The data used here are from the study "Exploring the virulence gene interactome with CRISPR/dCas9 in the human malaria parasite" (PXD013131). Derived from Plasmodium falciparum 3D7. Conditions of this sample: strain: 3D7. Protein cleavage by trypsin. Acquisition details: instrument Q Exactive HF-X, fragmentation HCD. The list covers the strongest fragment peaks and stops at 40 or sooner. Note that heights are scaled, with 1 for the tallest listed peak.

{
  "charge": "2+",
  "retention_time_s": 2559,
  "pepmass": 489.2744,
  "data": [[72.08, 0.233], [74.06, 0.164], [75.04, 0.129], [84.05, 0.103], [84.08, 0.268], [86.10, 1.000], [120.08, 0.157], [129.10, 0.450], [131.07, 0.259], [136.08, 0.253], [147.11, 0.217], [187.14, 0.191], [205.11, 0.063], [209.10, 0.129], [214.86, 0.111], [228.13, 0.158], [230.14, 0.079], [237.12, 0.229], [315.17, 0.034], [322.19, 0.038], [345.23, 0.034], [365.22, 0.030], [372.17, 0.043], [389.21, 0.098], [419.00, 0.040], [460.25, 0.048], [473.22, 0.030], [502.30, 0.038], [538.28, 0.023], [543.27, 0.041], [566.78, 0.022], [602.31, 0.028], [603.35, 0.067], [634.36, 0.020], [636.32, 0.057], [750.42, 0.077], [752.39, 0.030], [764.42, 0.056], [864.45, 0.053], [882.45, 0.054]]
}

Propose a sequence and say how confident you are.
INFTINQK (0.99)

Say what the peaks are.
y1	147.11
y3	389.21
y4	502.30
y5	603.35
y6	750.42
y7	864.45
b2	228.13
y1-H2O	129.10
Imm-T	74.06
Imm-Q-NH3	84.05
Imm-K-NH3	84.08
Imm-L/I	86.10
Imm-F	120.08

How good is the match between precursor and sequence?
Using the theoretical m/z of 489.2744, one obtains an error of +0.1 ppm.

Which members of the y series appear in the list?
y1, y3, y4, y5, y6 and y7.

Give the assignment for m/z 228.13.
The peak at m/z 228.13 is assigned to b2, which represents the first 2 residues (IN), charge 1+.